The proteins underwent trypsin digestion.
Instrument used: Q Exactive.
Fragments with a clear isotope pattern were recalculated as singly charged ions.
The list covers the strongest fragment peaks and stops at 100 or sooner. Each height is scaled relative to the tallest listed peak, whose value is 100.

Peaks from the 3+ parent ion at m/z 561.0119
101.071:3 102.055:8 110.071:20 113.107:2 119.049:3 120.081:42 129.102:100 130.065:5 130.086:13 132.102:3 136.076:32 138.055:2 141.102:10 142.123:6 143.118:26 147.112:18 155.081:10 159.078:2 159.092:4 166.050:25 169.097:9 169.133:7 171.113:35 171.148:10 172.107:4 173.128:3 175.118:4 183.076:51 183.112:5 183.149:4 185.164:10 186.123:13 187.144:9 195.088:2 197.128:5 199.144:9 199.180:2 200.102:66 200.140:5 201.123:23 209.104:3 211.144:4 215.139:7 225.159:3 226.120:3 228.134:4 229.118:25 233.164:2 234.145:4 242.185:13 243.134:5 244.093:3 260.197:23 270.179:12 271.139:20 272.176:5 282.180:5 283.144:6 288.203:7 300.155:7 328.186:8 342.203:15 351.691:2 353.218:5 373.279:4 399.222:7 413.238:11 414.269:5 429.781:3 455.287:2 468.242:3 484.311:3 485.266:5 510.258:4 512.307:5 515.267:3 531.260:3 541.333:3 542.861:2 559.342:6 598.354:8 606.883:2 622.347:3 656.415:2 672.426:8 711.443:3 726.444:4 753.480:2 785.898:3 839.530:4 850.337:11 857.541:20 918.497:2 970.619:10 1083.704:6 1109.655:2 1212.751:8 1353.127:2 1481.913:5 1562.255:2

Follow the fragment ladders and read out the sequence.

Since the precursor at m/z 561.0119 has charge 3+, its neutral mass is 1680.014 Da.

y ions read from the C-terminal end; the starting point is water plus a proton (19.018):
y1 132.102: +113.084 = L/I
y2 260.197: +128.095 = K
y3 373.279: +113.082 = L/I
y? 559.342: +186.063 = maybe W, or A + D, or E + G; order not shown
y? 672.426: +113.084 = L/I
y? 857.541: +185.115 = K(+57.02)
y? 970.619: +113.078 = L/I
y? 1083.704: +113.085 = L/I
y? 1212.751: +129.047 = E
y? 1481.913: +269.162 = a gap (residues unknown)
Interval from the last y ion to the full peptide (MH+): 199.11 = maybe A + Q; order not shown

b ladder from the N-terminus, baseline proton = 1.007:
b2 200.102: +199.095 = maybe A + Q; order not shown
b3 271.139: +71.037 = A

Given the precursor mass, the b ion at 271.139 and the y ion at 1212.751 break bonds that are 198.14 apart: possibly V + V

Partial sequence: (199.095 Da)A(198.14 Da)ELLK(cam)L(186.063 Da)LKL. Mass does not tell L from I, so L stands for either.

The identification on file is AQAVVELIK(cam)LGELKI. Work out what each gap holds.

Gap 199.095 -> AQ (199.096)
Gap 198.14 -> VV (198.137)
Gap 186.063 -> GE (186.064)
The whole peptide comes to 1680.019 Da, against 1680.014 measured.

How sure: 0.90
Ions assigned:
immonium Q 101.07
immonium E 102.06
y1 132.10
a2 172.11
b2-NH3 183.08
y3(2+) 187.14
b2 200.10
y2-H2O 242.19
y2 260.20
internal AVV 270.18
b3 271.14
internal LGE 300.16
internal VVE 328.19
internal VEL 342.20
y3 373.28
internal AVVE 399.22
internal LGEL 413.24
internal VELI 455.29
y4-H2O 484.31
internal K(cam)LGE 485.27
y5-H2O 541.33
y5 559.34
y10(2+) 606.88
y11(2+) 656.42
y6 672.43
y7-H2O 839.53
y7 857.54
y8 970.62
y9 1083.70
y10 1212.75
y13 1481.91